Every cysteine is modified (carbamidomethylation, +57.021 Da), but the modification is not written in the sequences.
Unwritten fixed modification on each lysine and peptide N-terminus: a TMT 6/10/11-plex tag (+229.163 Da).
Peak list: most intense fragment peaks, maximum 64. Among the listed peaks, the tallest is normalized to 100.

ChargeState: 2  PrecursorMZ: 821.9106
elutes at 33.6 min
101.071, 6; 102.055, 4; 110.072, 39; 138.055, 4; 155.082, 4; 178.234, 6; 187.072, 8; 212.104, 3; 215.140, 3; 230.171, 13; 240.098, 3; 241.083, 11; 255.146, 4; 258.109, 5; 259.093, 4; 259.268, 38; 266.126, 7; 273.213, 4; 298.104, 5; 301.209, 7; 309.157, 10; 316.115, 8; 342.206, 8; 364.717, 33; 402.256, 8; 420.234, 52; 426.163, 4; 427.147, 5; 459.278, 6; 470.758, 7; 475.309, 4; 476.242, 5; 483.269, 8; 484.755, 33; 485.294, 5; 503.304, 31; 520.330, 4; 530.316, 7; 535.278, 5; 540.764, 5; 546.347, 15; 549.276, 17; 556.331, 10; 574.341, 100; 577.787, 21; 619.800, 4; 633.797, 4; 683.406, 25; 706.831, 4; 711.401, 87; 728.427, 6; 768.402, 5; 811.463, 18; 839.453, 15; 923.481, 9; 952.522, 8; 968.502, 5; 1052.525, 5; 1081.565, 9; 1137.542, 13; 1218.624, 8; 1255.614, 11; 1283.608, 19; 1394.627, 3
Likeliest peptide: ATTAHQEEGEELV
Confidence: 99%
Next best: none in contention
Chemical formula: C66[13C]4H112N17[15N]O27 | Calculated monoisotopic mass: 1641.8049 Da | Error: +1.1 ppm | Matched intensity: 75% | Cleavages seen: 11 of 12 | Precursor neutral mass: 1641.807 Da
Interpreted peaks: imm Q (101.071) | imm E (102.055) | imm H (110.072) | int EG (187.072) | whole tag (230.171) | int QE-H2O (240.098) | int EE-H2O (241.083) | int QE (258.109) | int EE (259.093) | int HQ (266.126) | a1 (273.213) | int EEG-H2O (298.104) | b1 (301.209) | int EEG (316.115) | y3-H2O (342.206) | b2 (402.256) | b6^2 (420.234) | a3 (475.309) | b7-NH3^2 (476.242) | b7^2 (484.755) | b3-H2O (485.294) | b3 (503.304) | b8-NH3^2 (540.764) | a4 (546.347) | b8^2 (549.276) | b4-H2O (556.331) | b4 (574.341) | b9^2 (577.787) | b10-NH3^2 (633.797) | a5 (683.406) | b11^2 (706.831) | b5 (711.401) | a6 (811.463) | b6 (839.453) | b7 (968.502) | b9-NH3 (1137.542) | a10 (1255.614) | b10 (1283.608)

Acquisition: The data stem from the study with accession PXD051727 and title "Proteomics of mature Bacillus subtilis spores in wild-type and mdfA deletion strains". The sample derives from Bacillus subtilis PY79. Proteins were cut into peptides with trypsin. Instrument used: Orbitrap Fusion.